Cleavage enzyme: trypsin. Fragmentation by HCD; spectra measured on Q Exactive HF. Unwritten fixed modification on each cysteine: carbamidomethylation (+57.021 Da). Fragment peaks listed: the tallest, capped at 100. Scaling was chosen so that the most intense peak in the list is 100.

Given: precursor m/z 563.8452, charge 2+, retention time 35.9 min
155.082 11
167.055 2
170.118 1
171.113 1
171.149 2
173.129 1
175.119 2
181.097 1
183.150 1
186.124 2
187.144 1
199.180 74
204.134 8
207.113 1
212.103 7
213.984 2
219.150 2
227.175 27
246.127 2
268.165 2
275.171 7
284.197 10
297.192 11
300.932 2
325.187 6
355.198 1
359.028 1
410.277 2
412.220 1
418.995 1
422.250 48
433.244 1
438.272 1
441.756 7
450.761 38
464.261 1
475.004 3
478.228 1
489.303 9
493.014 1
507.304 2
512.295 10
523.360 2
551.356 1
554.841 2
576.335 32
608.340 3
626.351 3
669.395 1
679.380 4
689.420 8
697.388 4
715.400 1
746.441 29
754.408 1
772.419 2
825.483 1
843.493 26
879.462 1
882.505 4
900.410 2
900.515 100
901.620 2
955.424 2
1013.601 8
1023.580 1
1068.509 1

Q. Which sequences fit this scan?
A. LLGPGLSK[+86.0368]AGK
Estimated probability: 90%
Next best: none found

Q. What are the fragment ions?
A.
204.134 y2
275.171 y3
489.303 y4
576.335 y5
689.420 y6
746.441 y7
843.493 y8
422.250 y8++
900.515 y9
450.761 y9++
1013.601 y10
507.304 y10++
227.175 b2
284.197 b3
438.272 b5
551.356 b6
186.124 y2-H2O
825.483 y8-H2O
882.505 y9-H2O
441.756 y9-H2O++
199.180 a2
410.277 a5
523.360 a6
554.841 prec-H2O++
155.082 internal GP
171.113 internal LG
212.103 internal GPG
268.165 internal LGP
325.187 internal LGPG
355.198 internal PGLS

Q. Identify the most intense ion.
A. The annotation at m/z 900.515 is y9, which stands for the last 9 residues (GPGLSKAGK), charge 1+.

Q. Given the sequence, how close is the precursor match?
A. The calculated m/z is 563.8452, so the error is +0.1 ppm.

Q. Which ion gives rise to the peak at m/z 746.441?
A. The ion at m/z 746.441 is y7, corresponding to the last 7 residues (GLSKAGK), charge 1+.

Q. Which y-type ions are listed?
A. y2, y3, y4, y5, y6, y7, y8, y9 and y10.